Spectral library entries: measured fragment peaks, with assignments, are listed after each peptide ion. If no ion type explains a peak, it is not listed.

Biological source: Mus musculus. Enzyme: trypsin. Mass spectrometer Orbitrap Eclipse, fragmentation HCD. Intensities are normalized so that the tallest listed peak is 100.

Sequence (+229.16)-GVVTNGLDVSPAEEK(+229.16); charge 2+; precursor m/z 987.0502
141.102;2 <internal PA-CO>
169.097;4 <internal PA>
201.124;2 <internal VT>
230.170;100 <cleaved tag>
259.196;5 <a1>
273.120;2 <internal TNG>
286.139;2 <internal GLD>
287.191;26 <b1>
358.265;26 <a2>
376.275;24 <y1>
386.259;31 <b2>
427.181;2 <internal PAEE>
457.333;6 <a3>
485.327;17 <b3>
487.307;2 <y2-H2O>
505.317;8 <y2>
568.365;2 <b4-H2O>
586.374;8 <b4>
634.359;4 <y3>
672.423;2 <a5>
700.418;6 <b5>
757.438;9 <b6>
802.448;15 <y5>
842.526;3 <a7>
870.521;3 <b7>
889.480;7 <y6>
968.521;3 <b8-NH3>
1084.618;2 <b9>
Confidence in the match: firm

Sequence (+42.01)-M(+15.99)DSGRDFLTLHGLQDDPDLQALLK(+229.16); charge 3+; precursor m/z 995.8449
110.071;100 <H immonium>
120.081;10 <F immonium>
190.053;11 <b1>
195.087;24 <internal HG>
213.087;28 <internal DP>
230.170;74 <cleaved tag>
242.150;9 <internal LQ>
251.150;9 <internal LH>
308.172;15 <internal LHG>
313.187;8 <internal LQA>
326.171;13 <internal PDL>
328.114;9 <b3-CH4SO>
359.120;8 <internal QDD>
376.276;87 <y1>
454.230;12 <internal PDLQ>
489.360;64 <y2>
602.444;40 <y3>
656.263;11 <b6-CH4SO>
673.481;47 <y4>
694.817;8 <b12++>
784.513;12 <y5-NH3>
801.539;20 <y5>
803.332;8 <b7-CH4SO>
914.623;18 <y6>
916.415;13 <b8-CH4SO>
980.414;8 <b8>
1003.565;13 <y16++>
1017.463;21 <b9-CH4SO>
1063.448;8 <b9-H2O>
1081.462;13 <b9>
1126.702;39 <y8>
1130.547;42 <b10-CH4SO>
1166.550;12 <a10>
1194.545;26 <b10>
1267.604;13 <b11-CH4SO>
Confidence in the match: firm

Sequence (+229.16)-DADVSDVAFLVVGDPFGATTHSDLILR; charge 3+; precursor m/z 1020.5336
110.071;10 <H immonium>
120.080;36 <F immonium>
157.097;2 <internal VG>
175.119;9 <y1>
191.117;3 <internal AF-CO>
203.066;4 <internal SD>
217.133;7 <internal PF-CO>
219.112;2 <internal AF>
230.170;17 <cleaved tag>
233.164;4 <internal FL-CO>
245.128;3 <internal PF>
261.159;3 <internal FL>
271.176;3 <y2-NH3>
286.139;3 <internal ADV>
288.202;3 <y2>
302.150;6 <internal PFG>
340.125;3 <internal HSD>
345.196;6 <b1>
373.187;3 <internal PFGA>
416.234;3 <b2>
514.371;23 <y4>
531.261;35 <b3>
575.286;3 <internal PFGATT>
629.398;3 <y5>
630.329;15 <b4>
699.350;2 <b5-H2O>
716.429;7 <y6>
717.361;6 <b5>
814.376;4 <b6-H2O>
832.388;100 <b6>
853.488;7 <y7>
931.456;23 <b7>
954.535;7 <y8>
974.499;2 <a8>
1002.493;53 <b8>
1055.585;6 <y9>
1121.565;4 <a9>
1126.620;3 <y10>
1149.562;17 <b9>
1183.642;10 <y11>
1262.646;5 <b10>
1330.708;4 <y12>
1409.751;4 <y13-H2O>
1410.751;5 <y13-H2O M+1>
1427.762;27 <y13>
1428.765;30 <y13 M+1>
1599.807;4 <y15>
1600.812;5 <y15 M+1>
Confidence in the match: firm